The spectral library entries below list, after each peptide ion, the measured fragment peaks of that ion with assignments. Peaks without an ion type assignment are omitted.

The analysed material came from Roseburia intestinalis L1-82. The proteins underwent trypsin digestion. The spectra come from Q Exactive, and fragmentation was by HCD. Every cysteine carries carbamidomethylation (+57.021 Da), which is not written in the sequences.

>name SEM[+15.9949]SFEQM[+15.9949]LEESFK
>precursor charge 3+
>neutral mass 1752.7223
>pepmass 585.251
# m/z Relative ion
129.102 999 y(1)-H2O
130.086 369 y(1)-NH3
147.113 633 y(1)
189.087 862 a(2)
217.082 663 b(2)
294.181 314 y(2)
346.106 123 b(3)-H2O
364.114 209 b(3)
381.213 449 y(3)
433.139 180 b(4)-H2O
451.149 179 b(4)
492.246 152 y(4)-H2O
505.236 128 y(8)-H2O^2+
510.256 547 y(4)
552.212 116 internal FEQM[+15.9949]
570.221 142 a(5)
580.206 258 b(5)-H2O
598.215 134 b(5)
621.286 204 y(5)-H2O
639.298 759 y(5)
752.382 900 y(6)
835.419 201 y(7)-CH4SO
899.419 250 y(7)
Probability correct: 99%

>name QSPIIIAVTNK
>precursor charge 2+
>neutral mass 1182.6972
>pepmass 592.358
# m/z Relative ion
84.045 206 imm(Q-NH3)
84.081 319 imm(K-NH3)
86.097 999 imm(L/I)
87.056 56 imm(N)
101.071 158 a(1)
129.102 623 y(1)-H2O
130.086 133 y(1)-NH3
147.113 196 y(1)
188.103 257 a(2)
198.087 473 b(2)-H2O
199.071 113 b(2)-NH3
216.098 243 b(2)
244.129 72 y(2)-NH3
261.156 212 y(2)
296.124 199 b(3)-NH3
298.212 66 internal IIA
324.228 214 internal PII
362.203 308 y(3)
408.224 56 b(4)-H2O
409.207 216 b(4)-NH3
437.312 75 internal PIII
461.272 126 y(4)
484.810 77 y(9)^2+
508.349 91 internal PIIIA
532.309 308 y(5)
583.351 83 parent-H2O^2+
645.392 369 y(6)
705.428 61 b(7)-H2O
758.477 334 y(7)
871.560 76 y(8)
968.613 284 y(9)
Probability correct: 99%

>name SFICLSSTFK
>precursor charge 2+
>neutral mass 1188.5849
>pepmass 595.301
# m/z Relative ion
84.081 159 imm(K-NH3)
86.097 999 imm(L/I)
120.081 651 imm(F)
129.102 239 y(1)-H2O
130.086 77 y(1)-NH3
133.043 55 imm(C(cam))
147.113 130 y(1)
173.128 23 internal LS-CO
183.113 27 internal LS-H2O
201.124 46 internal LS
207.113 948 a(2)
233.165 51 internal FI-CO
235.108 419 b(2)
246.127 83 internal IC-CO
261.160 19 internal FI
274.122 114 internal IC
294.181 85 y(2)
348.191 39 b(3)
361.154 32 internal CLS
395.229 62 y(3)
478.248 27 y(8)^2+
482.262 64 y(4)
569.293 166 y(5)
682.377 169 y(6)
842.407 333 y(7)
955.492 162 y(8)
Probability correct: 99%